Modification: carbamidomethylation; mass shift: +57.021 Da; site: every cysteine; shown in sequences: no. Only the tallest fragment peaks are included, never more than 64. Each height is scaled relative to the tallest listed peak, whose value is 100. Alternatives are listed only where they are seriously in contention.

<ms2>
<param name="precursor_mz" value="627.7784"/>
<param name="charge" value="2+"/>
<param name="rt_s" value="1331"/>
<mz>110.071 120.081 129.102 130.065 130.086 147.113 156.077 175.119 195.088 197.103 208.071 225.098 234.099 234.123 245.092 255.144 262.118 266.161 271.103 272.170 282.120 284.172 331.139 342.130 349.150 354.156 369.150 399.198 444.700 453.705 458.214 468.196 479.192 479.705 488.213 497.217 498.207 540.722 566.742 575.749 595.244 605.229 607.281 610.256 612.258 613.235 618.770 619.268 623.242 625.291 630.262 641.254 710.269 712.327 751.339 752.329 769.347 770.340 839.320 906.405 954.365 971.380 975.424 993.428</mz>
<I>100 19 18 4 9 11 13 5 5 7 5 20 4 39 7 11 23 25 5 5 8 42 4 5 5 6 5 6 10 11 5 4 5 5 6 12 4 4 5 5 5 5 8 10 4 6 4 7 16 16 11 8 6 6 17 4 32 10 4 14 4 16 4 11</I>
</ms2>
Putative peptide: NFSHGSPEDHK, 0.99
Modifications: none | Error: -0.2 ppm | Matched intensity: 79% | Backbone bonds with an ion: 8 of 10 | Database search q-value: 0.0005 | Stretches of unproven order: N1-F2, P7-E8
Identified fragments: 110.071 [immonium H], 120.081 [immonium F], 129.102 [y1-18], 130.086 [y1-17], 147.113 [y1], 195.088 [int(HG)], 197.103 [int(SH-28)], 225.098 [int(SH)], 234.123 [a2], 245.092 [b2-17], 262.118 [b2], 266.161 [y2-18], 282.120 [int(SHG)], 284.172 [y2], 331.139 [b3-18], 342.130 [int(PED)], 349.150 [b3], 369.150 [int(SHGS)], 399.198 [y3], 444.700 [y8-18^2], 453.705 [y8^2], 468.196 [b4-18], 488.213 [y9-18^2], 497.217 [y9^2], 607.281 [y5-18], 612.258 [b6-18], 613.235 [b6-17], 618.770 [p-18^2], 619.268 [p-17^2], 625.291 [y5], 630.262 [b6], 712.327 [y6], 751.339 [y7-18], 752.329 [y7-17], 769.347 [y7], 839.320 [b8-17], 906.405 [y8], 954.365 [b9-17], 971.380 [b9], 975.424 [y9-18], 993.428 [y9]

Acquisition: For digestion, trypsin was used. Setup: Q Exactive HF, HCD.